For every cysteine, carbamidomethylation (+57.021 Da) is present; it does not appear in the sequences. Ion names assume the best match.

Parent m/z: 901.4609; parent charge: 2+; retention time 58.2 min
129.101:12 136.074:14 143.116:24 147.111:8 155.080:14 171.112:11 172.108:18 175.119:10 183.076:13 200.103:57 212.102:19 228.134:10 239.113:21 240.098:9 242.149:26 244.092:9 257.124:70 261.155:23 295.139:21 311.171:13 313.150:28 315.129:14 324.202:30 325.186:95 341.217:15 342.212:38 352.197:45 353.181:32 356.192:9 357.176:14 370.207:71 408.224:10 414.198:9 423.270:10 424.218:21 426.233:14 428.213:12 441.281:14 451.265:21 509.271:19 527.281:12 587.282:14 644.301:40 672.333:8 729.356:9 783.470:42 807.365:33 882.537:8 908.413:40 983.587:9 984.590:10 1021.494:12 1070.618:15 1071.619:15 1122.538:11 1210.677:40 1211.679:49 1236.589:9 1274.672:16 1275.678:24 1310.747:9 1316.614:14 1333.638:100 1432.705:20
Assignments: y1-H2O = 129.101, imm Y = 136.074, int(GI-CO) = 143.116, y1 = 147.111, int(GI) = 171.112, a2 = 172.108, b2-NH3 = 183.076, b2 = 200.103, int(PN) = 212.102, b3-H2O = 239.113, b3-NH3 = 240.098, int(AGI) = 242.149, b3 = 257.124, y2 = 261.155, int(PNT-H2O) = 295.139, int(VPN) = 311.171, int(PNT) = 313.150, int(AGIV) = 341.217, a4 = 342.212, b4-H2O = 352.197, b4-NH3 = 353.181, b4 = 370.207, y3 = 424.218, int(PNTI) = 426.233, b5-H2O = 451.265, int(PNTIT) = 527.281, y4 = 587.282, y5 = 644.301, y6 = 807.365, y7 = 908.413, y8 = 1021.494, y9 = 1122.538, y10 = 1236.589, y11-NH3 = 1316.614, y11 = 1333.638, y12 = 1432.705
Sequence: QAGIVPNTITYGYYNK, 99%
Precursor mass error: +1.4 ppm
Intensity explained: 64%
From protein: DENN domain-containing protein 4B (DENND4B, O75064)
Organism: Homo sapiens

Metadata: Sample source (organism): Homo sapiens. Sample conditions: clinical group: histologically normal; time: adult; material: CD8+ T cells; extract: basic reversed-phase peptide fractionation; method: basic reversed-phase fractionation, LTQ Orbitrap Elite; fraction: 16. The digest was prepared with trypsin. Fragmentation = HCD.